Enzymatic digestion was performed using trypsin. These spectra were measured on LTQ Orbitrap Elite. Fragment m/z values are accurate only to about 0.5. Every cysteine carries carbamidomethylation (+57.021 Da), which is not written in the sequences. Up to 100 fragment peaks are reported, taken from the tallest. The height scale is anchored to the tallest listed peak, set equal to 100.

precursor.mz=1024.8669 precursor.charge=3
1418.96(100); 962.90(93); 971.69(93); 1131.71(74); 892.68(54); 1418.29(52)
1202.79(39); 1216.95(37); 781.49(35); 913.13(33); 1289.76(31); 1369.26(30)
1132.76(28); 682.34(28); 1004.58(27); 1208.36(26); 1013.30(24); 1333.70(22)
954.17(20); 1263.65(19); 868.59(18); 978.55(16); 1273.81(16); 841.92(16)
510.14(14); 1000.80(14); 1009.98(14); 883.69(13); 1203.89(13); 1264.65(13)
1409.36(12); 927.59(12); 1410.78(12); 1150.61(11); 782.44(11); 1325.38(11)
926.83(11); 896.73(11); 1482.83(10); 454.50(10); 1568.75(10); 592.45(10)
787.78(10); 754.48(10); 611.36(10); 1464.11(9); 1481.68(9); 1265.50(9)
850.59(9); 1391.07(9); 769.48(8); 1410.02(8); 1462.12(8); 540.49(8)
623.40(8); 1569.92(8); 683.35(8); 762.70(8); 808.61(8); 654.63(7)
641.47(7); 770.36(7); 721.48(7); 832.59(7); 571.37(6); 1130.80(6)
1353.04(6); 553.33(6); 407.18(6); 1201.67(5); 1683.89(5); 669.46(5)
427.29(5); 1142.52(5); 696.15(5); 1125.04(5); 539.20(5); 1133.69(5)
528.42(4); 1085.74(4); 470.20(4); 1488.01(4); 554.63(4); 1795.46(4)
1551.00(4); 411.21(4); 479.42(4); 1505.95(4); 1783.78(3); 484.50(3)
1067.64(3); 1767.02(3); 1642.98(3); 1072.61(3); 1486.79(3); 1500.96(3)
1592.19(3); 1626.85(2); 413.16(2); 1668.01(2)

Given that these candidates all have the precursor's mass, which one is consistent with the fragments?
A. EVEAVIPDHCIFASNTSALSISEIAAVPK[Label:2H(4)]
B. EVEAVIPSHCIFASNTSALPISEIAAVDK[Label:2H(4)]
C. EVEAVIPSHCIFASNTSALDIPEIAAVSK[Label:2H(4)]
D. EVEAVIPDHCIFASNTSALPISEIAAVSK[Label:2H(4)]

Option: D; peptide: EVEAVIPDHCIFASNTSALPISEIAAVSK[Label:2H(4)]. The counts of b and y ions that match are 20 for A, 7 for B, 11 for C and 25 for D.

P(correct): 0.99
Fragment assignments: b4-H2O at 411.21 | y5 at 479.42 | y10^2 or b5-H2O at 510.14 | b5 at 528.42 | y6 at 592.45 | b6-H2O at 623.40 | b6 at 641.47 | y14^2 at 696.15 | y7 at 721.48 | y8 at 808.61 | b15^2 at 841.92 | b16-H2O^2 at 883.69 | b16^2 at 892.68 | y18-H2O^2 at 896.73 | b18^2 at 971.69 | b20-H2O^2 at 1067.64 | y11 at 1131.71 | y11 isotope at 1132.76 | b10 at 1150.61 | y12 at 1202.79 | y12 isotope at 1203.89 | y23^2 at 1216.95 | b11 at 1263.65 | b11 isotope at 1264.65 | y13 at 1289.76 | y14 at 1391.07 | b27-H2O^2 at 1409.36 | b12 at 1410.78 | b27^2 at 1418.29 | b28^2 at 1462.12 | b13 at 1481.68 | b14 at 1568.75 | b14 isotope at 1569.92 | b16 at 1783.78